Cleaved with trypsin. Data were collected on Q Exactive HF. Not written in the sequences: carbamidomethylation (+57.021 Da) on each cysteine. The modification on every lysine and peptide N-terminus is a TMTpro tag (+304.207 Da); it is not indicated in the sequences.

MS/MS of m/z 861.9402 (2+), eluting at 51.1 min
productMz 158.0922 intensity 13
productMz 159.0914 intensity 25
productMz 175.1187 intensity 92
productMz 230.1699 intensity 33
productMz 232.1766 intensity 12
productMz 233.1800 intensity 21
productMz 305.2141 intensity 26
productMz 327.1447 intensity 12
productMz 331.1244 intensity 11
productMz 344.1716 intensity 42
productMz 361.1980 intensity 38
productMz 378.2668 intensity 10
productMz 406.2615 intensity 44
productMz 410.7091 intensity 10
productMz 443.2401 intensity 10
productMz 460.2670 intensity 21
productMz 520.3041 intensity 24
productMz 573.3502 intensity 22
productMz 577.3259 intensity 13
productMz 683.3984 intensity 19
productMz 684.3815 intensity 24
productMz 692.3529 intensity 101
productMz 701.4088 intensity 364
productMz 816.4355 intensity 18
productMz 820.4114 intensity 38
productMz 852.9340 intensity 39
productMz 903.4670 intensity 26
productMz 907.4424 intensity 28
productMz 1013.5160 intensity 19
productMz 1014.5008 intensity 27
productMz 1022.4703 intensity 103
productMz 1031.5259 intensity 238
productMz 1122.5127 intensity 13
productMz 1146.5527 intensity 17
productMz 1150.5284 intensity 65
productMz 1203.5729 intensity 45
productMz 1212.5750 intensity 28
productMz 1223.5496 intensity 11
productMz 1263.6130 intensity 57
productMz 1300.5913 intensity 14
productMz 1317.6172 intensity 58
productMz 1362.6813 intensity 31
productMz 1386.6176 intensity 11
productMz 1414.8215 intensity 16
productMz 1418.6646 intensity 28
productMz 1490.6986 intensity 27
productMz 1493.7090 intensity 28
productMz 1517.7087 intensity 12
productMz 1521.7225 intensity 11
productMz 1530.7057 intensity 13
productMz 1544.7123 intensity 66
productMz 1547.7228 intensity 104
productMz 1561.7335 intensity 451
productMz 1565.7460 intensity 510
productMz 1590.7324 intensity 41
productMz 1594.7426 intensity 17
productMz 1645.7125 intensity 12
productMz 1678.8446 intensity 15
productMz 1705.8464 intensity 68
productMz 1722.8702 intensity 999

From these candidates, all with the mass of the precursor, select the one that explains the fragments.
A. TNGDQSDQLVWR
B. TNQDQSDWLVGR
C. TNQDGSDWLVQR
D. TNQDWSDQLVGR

Pick A, TNGDQSDQLVWR. How many b and y ions match? 21 for A, 5 for B, 11 for C and 5 for D.

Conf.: secure
Interpreted peaks:
* 1722.8702 = p
* 701.4088 = y5
* 1031.5259 = y8
* 1022.4703 = b7
* 692.3529 = b4
* 175.1187 = y1
* 1150.5284 = b8
* 1317.6172 = y11
* 1263.6130 = b9
* 1203.5729 = y10
* 406.2615 = b1
* 344.1716 = y2-17
* 852.9340 = p-18^2
* 361.1980 = y2
* 820.4114 = b5
* 1362.6813 = b10
* 907.4424 = b6
* 1014.5008 = y8-17
* 305.2141 = whole tag
* 903.4670 = y7
* 159.0914 = Imm-W
* 684.3815 = y5-17
* 520.3041 = b2
* 573.3502 = y4
* 460.2670 = y3
* 1013.5160 = y8-18
* 816.4355 = y6
* 1146.5527 = y9
* 1300.5913 = y11-17
* 577.3259 = b3
* 158.0922 = y1-17
* 331.1244 = int DQS
* 378.2668 = a1
* 443.2401 = y3-17